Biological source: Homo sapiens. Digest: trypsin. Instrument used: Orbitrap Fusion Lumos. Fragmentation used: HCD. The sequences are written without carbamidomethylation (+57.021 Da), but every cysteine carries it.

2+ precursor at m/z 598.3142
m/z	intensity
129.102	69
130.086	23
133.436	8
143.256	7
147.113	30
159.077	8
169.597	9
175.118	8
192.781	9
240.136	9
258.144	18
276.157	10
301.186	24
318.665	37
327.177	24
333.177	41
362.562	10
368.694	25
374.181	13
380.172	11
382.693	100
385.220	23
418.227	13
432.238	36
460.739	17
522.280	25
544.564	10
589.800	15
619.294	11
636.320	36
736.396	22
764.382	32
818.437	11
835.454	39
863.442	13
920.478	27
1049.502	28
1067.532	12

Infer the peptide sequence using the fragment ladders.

The precursor appears at m/z 598.3142 with charge 2+; its neutral mass is 1194.614 Da.

Reading from the C-terminal end, the y series starts at water plus a proton (19.018):
y1 147.113: +128.095 = K
y2 276.157: +129.044 = E
y3 333.177: +57.020 = G
End of the y ladder to MH+: 862.44 = a gap that this step does not resolve

Starting from a proton (1.007), the b series reads from the N-terminus:
b 385.220: +384.213 = a gap that this step does not resolve
b 522.280: +137.060 = H
b 636.320: +114.040 = N
b 764.382: +128.062 = Q
b 863.442: +99.060 = V
b 920.478: +57.036 = G
b 1049.502: +129.024 = E
Gap from the last b ion to MH+ - H2O: 128.11 = K

These singly charged ions give only part of the sequence: [384.213 Da]HNQVGEK.

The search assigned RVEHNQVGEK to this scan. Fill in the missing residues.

384.213 = RVE (calculated 384.212)
Peptide mass: 1194.611 Da (calculated).

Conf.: very high
Annotation: {"129.102": "y1-H2O", "130.086": "y1-NH3", "147.113": "y1", "258.144": "y2-H2O", "276.157": "y2", "318.665": "b5++", "333.177": "y3", "374.181": "b6-NH3++", "382.693": "b6++", "385.220": "b3", "460.739": "b8++", "522.280": "b4", "589.800": "precursor-NH3++", "619.294": "b5-NH3", "636.320": "b5", "764.382": "b6", "835.454": "a7", "863.442": "b7", "920.478": "b8", "1049.502": "b9"}